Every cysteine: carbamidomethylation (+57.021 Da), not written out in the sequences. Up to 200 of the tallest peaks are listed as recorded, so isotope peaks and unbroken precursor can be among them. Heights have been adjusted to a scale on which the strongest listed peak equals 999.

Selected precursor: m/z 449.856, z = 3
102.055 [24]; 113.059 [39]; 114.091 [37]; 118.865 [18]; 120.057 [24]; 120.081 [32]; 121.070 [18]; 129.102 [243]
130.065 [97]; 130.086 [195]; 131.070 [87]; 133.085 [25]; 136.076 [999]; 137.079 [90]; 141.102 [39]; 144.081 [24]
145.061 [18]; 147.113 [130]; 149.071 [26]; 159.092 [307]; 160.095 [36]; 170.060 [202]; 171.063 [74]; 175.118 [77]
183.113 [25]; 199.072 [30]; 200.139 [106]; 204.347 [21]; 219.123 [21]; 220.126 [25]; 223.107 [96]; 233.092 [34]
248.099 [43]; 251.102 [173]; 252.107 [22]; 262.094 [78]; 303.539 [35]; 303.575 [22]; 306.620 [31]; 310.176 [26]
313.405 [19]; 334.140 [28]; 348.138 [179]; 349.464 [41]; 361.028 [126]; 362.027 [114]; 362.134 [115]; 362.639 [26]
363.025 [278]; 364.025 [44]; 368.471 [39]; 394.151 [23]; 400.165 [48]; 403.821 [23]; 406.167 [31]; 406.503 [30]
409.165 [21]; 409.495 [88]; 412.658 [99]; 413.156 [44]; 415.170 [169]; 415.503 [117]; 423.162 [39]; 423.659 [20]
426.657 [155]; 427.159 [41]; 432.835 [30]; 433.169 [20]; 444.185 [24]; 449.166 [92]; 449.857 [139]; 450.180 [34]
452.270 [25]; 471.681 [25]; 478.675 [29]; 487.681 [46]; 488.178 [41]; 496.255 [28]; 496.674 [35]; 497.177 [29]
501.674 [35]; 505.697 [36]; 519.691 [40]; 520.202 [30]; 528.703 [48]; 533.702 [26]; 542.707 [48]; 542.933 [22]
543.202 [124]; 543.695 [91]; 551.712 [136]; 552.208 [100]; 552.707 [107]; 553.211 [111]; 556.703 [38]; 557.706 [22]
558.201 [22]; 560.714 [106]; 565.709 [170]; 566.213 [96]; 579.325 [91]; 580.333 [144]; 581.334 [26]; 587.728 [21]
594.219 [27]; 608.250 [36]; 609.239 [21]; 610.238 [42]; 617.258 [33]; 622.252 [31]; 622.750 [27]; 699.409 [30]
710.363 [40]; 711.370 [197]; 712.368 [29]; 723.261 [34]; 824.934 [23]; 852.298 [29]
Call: NLQEAEEWYK plus a calcium ion in place of two protons (+37.947 Da), site not determined
P(correct): 0.75
Measured neutral mass: 1346.546 Da
Fragment ions:
- 136.08: Imm-Y
- 159.09: Imm-W
- 129.10: y_1-H2O
- 130.09: y_1-NH3
- 449.86: precursor^3
- 551.71: y_8-H2O^2
- 147.11: y_1
- 200.14: a_2
- 560.71: y_8^2
- 137.08: Imm-Y 13C
- 487.68: y_7-H2O^2
- 160.10: Imm-W 13C
- 608.25: y_9-H2O^2
- 723.26: b_6
- 617.26: y_9^2
- 852.30: b_7
- 496.26: y_3
- 594.22: b_5
- 310.18: y_2
- 102.06: Imm-E

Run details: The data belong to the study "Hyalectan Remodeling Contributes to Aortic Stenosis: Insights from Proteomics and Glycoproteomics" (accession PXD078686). Species: Homo sapiens. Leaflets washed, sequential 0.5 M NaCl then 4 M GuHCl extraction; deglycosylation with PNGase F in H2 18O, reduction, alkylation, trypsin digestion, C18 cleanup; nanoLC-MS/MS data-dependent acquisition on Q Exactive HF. Sample details: material: aortic valve leaflet; extract: 4 M guanidine hydrochloride extract (core matrisome), deglycosylated. Digested with trypsin. Instrument: Q Exactive HF; fragmentation: HCD.